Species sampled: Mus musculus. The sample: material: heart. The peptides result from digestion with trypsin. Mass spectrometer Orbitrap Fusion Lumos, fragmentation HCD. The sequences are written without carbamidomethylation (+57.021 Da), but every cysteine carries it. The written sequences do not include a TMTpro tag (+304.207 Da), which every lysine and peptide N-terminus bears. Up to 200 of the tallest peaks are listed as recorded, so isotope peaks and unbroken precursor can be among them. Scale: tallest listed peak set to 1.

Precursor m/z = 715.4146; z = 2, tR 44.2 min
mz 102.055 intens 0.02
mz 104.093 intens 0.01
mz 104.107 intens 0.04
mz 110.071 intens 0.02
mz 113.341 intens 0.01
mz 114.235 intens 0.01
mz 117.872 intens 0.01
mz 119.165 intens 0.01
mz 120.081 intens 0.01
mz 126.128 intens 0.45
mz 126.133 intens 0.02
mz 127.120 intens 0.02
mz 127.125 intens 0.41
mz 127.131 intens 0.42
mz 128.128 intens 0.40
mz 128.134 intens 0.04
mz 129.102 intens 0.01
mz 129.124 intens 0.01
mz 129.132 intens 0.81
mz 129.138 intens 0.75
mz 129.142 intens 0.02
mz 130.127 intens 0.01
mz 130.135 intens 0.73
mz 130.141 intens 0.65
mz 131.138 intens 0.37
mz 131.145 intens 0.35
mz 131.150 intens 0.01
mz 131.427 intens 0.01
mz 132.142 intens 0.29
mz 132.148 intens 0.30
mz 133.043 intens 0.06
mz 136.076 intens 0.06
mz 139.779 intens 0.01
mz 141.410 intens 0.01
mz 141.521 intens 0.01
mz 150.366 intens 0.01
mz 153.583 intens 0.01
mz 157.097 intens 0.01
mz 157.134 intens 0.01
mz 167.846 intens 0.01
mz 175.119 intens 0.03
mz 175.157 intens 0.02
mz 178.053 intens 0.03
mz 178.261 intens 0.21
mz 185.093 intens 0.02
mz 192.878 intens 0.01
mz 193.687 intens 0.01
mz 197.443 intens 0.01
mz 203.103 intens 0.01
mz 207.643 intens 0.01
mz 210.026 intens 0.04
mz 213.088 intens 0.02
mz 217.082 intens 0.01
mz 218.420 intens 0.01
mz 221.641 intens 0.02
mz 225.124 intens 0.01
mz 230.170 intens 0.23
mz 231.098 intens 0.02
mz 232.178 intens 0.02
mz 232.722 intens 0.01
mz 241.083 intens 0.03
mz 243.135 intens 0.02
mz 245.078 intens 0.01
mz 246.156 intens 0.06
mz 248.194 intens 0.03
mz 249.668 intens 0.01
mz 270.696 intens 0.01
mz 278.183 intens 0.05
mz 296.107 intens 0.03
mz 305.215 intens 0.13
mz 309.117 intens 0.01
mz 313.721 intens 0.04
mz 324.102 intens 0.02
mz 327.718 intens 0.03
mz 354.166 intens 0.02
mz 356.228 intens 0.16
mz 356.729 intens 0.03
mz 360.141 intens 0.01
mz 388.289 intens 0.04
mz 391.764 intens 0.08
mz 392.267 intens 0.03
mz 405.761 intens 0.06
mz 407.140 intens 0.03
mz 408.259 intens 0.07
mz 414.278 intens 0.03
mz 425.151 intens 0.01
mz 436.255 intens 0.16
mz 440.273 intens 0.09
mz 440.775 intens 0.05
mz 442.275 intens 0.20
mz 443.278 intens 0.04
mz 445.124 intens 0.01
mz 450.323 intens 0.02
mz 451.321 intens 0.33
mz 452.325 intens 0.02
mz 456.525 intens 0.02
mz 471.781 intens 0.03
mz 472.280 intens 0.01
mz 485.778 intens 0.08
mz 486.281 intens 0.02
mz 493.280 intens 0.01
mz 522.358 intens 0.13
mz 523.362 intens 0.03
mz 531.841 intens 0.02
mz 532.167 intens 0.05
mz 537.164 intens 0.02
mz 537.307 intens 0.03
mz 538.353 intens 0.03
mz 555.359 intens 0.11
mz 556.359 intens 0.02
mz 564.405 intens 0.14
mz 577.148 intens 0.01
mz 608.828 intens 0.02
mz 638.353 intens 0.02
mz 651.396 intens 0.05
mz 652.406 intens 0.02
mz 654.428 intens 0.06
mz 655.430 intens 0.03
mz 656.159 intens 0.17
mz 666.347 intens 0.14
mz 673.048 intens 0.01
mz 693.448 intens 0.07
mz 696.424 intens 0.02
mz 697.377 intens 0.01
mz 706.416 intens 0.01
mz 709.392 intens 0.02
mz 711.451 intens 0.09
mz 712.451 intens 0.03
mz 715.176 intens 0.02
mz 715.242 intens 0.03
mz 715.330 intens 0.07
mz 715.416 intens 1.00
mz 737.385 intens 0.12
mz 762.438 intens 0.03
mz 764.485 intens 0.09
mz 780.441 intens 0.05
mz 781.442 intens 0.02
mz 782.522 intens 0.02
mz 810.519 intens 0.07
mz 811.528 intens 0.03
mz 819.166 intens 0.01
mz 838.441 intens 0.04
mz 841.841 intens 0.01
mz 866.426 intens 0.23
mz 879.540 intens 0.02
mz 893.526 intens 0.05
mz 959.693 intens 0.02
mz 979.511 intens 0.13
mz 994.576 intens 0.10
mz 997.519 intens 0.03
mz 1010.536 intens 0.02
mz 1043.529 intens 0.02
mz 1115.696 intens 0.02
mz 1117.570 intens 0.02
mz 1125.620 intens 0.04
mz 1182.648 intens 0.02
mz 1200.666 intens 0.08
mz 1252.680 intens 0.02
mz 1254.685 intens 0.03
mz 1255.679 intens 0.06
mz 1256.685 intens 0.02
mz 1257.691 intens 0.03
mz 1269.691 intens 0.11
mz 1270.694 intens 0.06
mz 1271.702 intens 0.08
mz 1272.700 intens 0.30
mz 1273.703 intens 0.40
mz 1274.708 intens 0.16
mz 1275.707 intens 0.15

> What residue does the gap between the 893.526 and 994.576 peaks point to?
The step is 101.050; threonine (T) has residue mass 101.048 and matches it.

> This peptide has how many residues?
7 amino acid residues.

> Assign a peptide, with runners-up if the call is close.
MTEAELK (99%)

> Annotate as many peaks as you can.
mz,ion
451.321,y1 +K
564.405,y2 +L
693.448,y3 +E
764.485,y4 +A
893.526,y5 +E
994.576,y6 +T
436.255,b1 +M
537.307,b2 +T
666.347,b3 +E
737.385,b4 +A
866.426,b5 +E
979.511,b6 +L
408.259,a1
638.353,a3
709.392,a4
706.416,precursor-H2O++
715.416,precursor++
102.055,E immonium
305.215,intact tag
126.128,tag reporter
126.133,tag reporter
127.120,tag reporter
127.125,tag reporter
127.131,tag reporter
128.128,tag reporter
128.134,tag reporter
129.132,tag reporter
129.138,tag reporter
129.142,tag reporter
130.135,tag reporter
130.141,tag reporter
131.138,tag reporter
131.145,tag reporter
131.150,tag reporter
132.142,tag reporter
132.148,tag reporter
452.325,y1 isotope
Likely co-fragmented peptide: HLVGVCYTEEEAK, charge 3, m/z 715.05; its peaks: y2 522.358, b2 555.359, y3 651.396, b3 654.428, b4 711.451, y4 780.441, b5 810.519, y6 1010.536